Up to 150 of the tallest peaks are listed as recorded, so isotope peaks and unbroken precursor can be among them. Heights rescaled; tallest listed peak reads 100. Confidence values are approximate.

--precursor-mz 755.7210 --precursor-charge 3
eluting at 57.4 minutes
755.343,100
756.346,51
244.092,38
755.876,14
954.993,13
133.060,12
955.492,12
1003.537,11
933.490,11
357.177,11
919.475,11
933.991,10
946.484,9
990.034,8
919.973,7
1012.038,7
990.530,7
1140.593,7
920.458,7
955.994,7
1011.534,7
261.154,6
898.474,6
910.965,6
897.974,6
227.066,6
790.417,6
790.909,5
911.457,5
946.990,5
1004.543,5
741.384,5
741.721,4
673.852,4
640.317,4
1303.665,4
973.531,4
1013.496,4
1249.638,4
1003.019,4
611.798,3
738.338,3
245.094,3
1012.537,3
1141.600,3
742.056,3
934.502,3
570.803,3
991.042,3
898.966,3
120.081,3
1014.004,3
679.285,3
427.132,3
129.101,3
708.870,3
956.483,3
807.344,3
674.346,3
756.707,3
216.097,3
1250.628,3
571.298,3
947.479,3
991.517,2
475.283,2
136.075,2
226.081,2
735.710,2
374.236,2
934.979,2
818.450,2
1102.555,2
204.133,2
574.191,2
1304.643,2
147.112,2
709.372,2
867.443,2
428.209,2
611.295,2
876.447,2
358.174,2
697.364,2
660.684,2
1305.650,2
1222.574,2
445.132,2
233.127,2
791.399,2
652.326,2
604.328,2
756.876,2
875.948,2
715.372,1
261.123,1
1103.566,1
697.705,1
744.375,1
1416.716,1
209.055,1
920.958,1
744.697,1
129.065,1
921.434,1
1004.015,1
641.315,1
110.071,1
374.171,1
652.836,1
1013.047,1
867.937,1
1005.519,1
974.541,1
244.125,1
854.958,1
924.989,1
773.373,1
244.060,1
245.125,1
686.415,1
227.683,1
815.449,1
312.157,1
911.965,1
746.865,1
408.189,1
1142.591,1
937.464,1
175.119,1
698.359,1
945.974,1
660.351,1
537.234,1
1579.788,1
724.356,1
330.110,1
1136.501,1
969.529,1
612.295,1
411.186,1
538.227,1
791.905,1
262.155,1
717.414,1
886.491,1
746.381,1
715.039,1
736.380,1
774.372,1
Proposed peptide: DQLASK(carb)YLYHGQTLETLGGK (90%)
Monoisotopic mass: 2264.1437 Da
Error: -1.1 ppm
Intensity explained: 38%
Ions assigned:
| m/z | ion |
|---|---|
| 110.071 | imm(H) |
| 129.101 | y1-H2O |
| 136.075 | imm(Y) |
| 147.112 | y1 |
| 204.133 | y2 |
| 216.097 | a2 |
| 226.081 | b2-H2O |
| 227.066 | b2-NH3 |
| 244.092 | b2 |
| 244.125 | y3-NH3 |
| 245.094 | b2 iso1 |
| 261.154 | y3 |
| 262.155 | y3 iso1 |
| 357.177 | b3 |
| 374.236 | y4 |
| 411.186 | b4-NH3 |
| 428.209 | b4 |
| 475.283 | y5 |
| 570.803 | y11++ |
| 604.328 | y6 |
| 652.326 | y12++ |
| 708.870 | y13++ |
| 709.372 | y13++ iso1 |
| 717.414 | y7 |
| 724.356 | b12++ |
| 790.417 | y14++ |
| 818.450 | y8 |
| 867.443 | y15-NH3++ |
| 867.937 | y15-NH3++ iso1 |
| 875.948 | y15++ |
| 876.447 | y15++ iso1 |
| 910.965 | y16-NH3++ |
| 919.475 | y16++ |
| 919.973 | y16++ iso1 |
| 937.464 | b16-H2O++ |
| 945.974 | y17-H2O++ |
| 946.484 | y17-NH3++ |
| 946.990 | y17-NH3++ iso1 |
| 954.993 | y17++ |
| 955.492 | y17++ iso1 |
| 955.994 | y17++ iso2 |
| 1003.019 | b17++ |
| 1003.537 | y10 |
| 1004.543 | y10 iso1 |
| 1011.534 | y18++ |
| 1012.038 | y18++ iso1 |
| 1012.537 | y18++ iso2 |
| 1013.047 | y18++ iso3 |
| 1140.593 | y11 |
| 1141.600 | y11 iso1 |
| 1303.665 | y12 |
| 1416.716 | y13 |
| 1579.788 | y14 |

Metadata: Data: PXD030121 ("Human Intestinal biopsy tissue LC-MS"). The sample was taken from Homo sapiens. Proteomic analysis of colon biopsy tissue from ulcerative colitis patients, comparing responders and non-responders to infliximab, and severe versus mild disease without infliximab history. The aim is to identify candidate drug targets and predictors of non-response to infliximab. Digestion: trypsin. The instrument in this experiment was Orbitrap Exploris 480; ions were fragmented by HCD.